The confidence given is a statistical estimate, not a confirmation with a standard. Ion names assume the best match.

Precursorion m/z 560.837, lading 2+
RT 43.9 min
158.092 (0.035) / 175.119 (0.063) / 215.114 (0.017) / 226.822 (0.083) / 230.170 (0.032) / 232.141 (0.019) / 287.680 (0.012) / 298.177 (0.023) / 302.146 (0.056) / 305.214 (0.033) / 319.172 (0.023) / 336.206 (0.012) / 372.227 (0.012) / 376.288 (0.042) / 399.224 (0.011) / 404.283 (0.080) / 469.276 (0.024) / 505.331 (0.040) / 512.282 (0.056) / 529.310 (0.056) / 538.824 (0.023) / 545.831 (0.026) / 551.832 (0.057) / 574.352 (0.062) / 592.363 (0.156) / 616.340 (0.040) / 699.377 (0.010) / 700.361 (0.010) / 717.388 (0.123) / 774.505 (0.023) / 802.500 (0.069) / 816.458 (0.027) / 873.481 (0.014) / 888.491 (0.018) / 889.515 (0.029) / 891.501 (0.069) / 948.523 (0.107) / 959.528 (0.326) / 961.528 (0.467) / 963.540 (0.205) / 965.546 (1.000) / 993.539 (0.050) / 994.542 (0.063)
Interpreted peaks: 175.119: y1 | 232.141: y2 | 319.172: y3 | 529.310: y5 | 616.340: y6 | 717.388: y7 | 404.283: b1 | 505.331: b2 | 592.363: b3 | 802.500: b5 | 158.092: y1-NH3 | 215.114: y2-NH3 | 302.146: y3-NH3 | 512.282: y5-NH3 | 699.377: y7-H2O | 700.361: y7-NH3 | 574.352: b3-H2O | 376.288: a1 | 774.505: a5 | 551.832: precursor-H2O(2+) | 298.177: int SPI | 399.224: int TSPI | 305.214: whole tag
Candidate: (+304.21)-VTSPISGR 99%
Modifications: a TMTpro tag on the N-terminus
Backbone bonds with an ion: 6 of 7
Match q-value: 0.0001
Order taken from the database: P4-I5

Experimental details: Protease: trypsin. These spectra were measured on Orbitrap Fusion Lumos.